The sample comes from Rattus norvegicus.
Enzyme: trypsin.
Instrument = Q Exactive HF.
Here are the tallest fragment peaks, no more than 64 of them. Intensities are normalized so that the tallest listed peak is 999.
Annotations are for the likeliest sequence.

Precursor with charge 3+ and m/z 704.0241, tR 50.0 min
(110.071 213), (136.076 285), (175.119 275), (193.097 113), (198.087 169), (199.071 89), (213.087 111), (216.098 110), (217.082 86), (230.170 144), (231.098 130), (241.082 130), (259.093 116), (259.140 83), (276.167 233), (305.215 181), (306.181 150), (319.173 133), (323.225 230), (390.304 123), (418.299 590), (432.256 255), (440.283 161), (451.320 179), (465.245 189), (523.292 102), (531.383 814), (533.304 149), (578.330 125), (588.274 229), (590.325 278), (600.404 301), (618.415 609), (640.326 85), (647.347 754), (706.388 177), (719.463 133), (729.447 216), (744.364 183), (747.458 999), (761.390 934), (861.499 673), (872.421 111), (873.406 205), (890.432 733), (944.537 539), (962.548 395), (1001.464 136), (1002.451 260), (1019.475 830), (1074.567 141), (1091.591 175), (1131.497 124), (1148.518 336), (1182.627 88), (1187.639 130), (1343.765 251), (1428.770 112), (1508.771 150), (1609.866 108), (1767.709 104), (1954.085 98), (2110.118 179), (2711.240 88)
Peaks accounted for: {"175.12": "y1", "198.09": "NT-H2O internal", "199.07": "SE-H2O internal", "213.09": "TE-H2O internal", "216.10": "NT internal", "217.08": "SE internal", "231.10": "TE internal", "241.08": "EE-H2O internal", "259.09": "EE internal", "259.14": "y2-NH3", "276.17": "y2", "305.22": "cleaved tag", "390.30": "a1", "418.30": "b1", "432.26": "y4", "531.38": "b2", "533.30": "y5", "590.33": "y6", "600.40": "b3-H2O", "618.42": "b3", "647.35": "y7", "719.46": "a4", "729.45": "b4-H2O", "744.36": "y8-NH3", "747.46": "b4", "761.39": "y8", "861.50": "b5", "872.42": "y9-H2O", "873.41": "y9-NH3", "890.43": "y9", "944.54": "b6-H2O", "962.55": "b6", "1001.46": "y10-H2O", "1002.45": "y10-NH3", "1019.48": "y10", "1074.57": "b7-NH3", "1091.59": "b7", "1131.50": "y11-NH3", "1148.52": "y11"}
Best candidate: (tmtpro)-LLSENTEEENGGTGVTR [99%]
Modifications: a TMTpro tag on the N-terminus
Calculated monoisotopic mass: 2109.0510 Da
Cleavages seen: 15 of 16
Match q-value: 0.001
Observed mass: 2109.050 Da
Stretches of unproven order: G14-V15